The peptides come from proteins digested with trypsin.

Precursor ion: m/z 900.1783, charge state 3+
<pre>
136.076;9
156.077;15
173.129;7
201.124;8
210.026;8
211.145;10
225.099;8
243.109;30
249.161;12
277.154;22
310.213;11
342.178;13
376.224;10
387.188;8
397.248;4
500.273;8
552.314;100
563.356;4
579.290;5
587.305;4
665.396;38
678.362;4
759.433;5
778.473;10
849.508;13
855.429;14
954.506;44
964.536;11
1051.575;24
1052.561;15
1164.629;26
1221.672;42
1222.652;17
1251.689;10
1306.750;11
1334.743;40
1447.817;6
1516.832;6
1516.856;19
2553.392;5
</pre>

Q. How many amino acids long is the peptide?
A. The peptide is 25 residues long.

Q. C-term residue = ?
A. Histidine [H].

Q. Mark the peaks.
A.
y1	156.077
y2	243.109
y3	342.178
y5	552.314
y6	665.396
y7	778.473
y8	849.508
y9	964.536
y12	1251.689
b2	277.154
b3	376.224
b7	855.429
b8	954.506
b9	1051.575
b10	1164.629
b11	1221.672
b12	1334.743
b13	1447.817
y2-H2O	225.099
b14-H2O	1516.856
b14-NH3²⁺	759.433
a2	249.161
a12	1306.750
int. IS-CO	173.129
int. IS	201.124
int. PI	211.145
int. VPI	310.213
int. LSDA	387.188
imm Y	136.076

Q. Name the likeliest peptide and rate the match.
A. {"IYVVENHVPIGLISLSDALLPLVSH": "very high, 99%"}